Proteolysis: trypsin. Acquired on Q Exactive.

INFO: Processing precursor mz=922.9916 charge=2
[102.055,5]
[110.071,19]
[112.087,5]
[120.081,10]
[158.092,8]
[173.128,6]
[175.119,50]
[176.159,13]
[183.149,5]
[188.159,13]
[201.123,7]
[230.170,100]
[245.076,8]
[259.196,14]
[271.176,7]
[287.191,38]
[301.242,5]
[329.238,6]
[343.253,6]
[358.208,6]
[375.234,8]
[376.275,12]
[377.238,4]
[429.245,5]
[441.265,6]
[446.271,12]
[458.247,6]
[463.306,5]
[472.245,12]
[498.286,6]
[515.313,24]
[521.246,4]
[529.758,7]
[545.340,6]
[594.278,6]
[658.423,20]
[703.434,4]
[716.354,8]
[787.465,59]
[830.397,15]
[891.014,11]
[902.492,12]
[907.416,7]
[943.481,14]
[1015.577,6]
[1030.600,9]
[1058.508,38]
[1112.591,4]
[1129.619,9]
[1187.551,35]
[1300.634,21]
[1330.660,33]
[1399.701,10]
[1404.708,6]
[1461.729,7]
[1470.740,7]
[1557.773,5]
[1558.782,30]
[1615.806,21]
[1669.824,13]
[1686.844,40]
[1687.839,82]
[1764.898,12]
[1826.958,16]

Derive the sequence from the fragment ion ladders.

Precursor at m/z 922.9916 and 2+, hence neutral mass 1843.969 Da.

y ladder, read from the C-terminal end, beginning with water plus a proton (19.018):
y1 175.119: +156.101 = R
y3 375.234: +200.115 = possibly L/I + S, or T + V (order not shown)
y4 446.271: +71.037 = A
y5 545.340: +99.069 = V
y6 658.423: +113.083 = L/I
y7 787.465: +129.042 = E
y8 902.492: +115.027 = D
y9 1015.577: +113.085 = L/I
y10 1129.619: +114.042 = N
y12 1404.708: +275.089 = possibly M(+15.99) + Q (order not shown)
y13 1461.729: +57.021 = G
y14 1558.782: +97.053 = P
End of the y ladder to MH+: 286.19 = G with the terminal +229.16

Beginning at a proton (1.007), read the b ions from the N-terminus:
b1 287.191: +286.184 = G with the terminal +229.16
b3 441.265: +154.074 = possibly G + P (order not shown)
b4 498.286: +57.021 = G
b 716.354: +218.068 = possibly A + M(+15.99), or M + S (order not shown)
b 830.397: +114.043 = N
b 943.481: +113.084 = L/I
b 1058.508: +115.027 = D
b 1187.551: +129.043 = E
b 1300.634: +113.083 = L/I
b 1399.701: +99.067 = V
b 1470.740: +71.039 = A
b 1557.773: +87.033 = S
MH+ minus water minus the last b ion: 269.19 = possibly L/I + R (order not shown)

Across the two ladders, b 1557.773 to the complement of y 175.119: 113.09 = L/I

That gives (+229.16)-GPGG(218.068 Da)NLDELVASLR; these steps do not settle the rest. Leu and Ile weigh the same, so both are written L.

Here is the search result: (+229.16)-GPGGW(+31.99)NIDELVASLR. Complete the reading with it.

218.068 Da is W(+31.99), whose residues add up to 218.069.
Its calculated mass is 1843.963 Da, and the precursor gives 1843.969.

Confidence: 90%
Explained peaks:
| m/z | ion |
|---|---|
| 175.12 | y1 |
| 375.23 | y3 |
| 446.27 | y4 |
| 545.34 | y5 |
| 658.42 | y6 |
| 787.47 | y7 |
| 902.49 | y8 |
| 1015.58 | y9 |
| 1129.62 | y10 |
| 1404.71 | y12 |
| 1461.73 | y13 |
| 1558.78 | y14 |
| 287.19 | b1 |
| 441.27 | b3 |
| 498.29 | b4 |
| 716.35 | b5 |
| 830.40 | b6 |
| 943.48 | b7 |
| 1058.51 | b8 |
| 1187.55 | b9 |
| 1300.63 | b10 |
| 1399.70 | b11 |
| 1470.74 | b12 |
| 1557.77 | b13 |
| 158.09 | y1-17 |
| 271.18 | y2-17 |
| 358.21 | y3-17 |
| 429.25 | y4-17 |
| 1112.59 | y10-17 |
| 1330.66 | y11-17 |
| 259.20 | a1 |
| 173.13 | int(SL-28) |
| 201.12 | int(SL) |
| 245.08 | int(DE) |
| 102.06 | imm(E) |
| 112.09 | imm(R-17) |
| 230.17 | whole tag |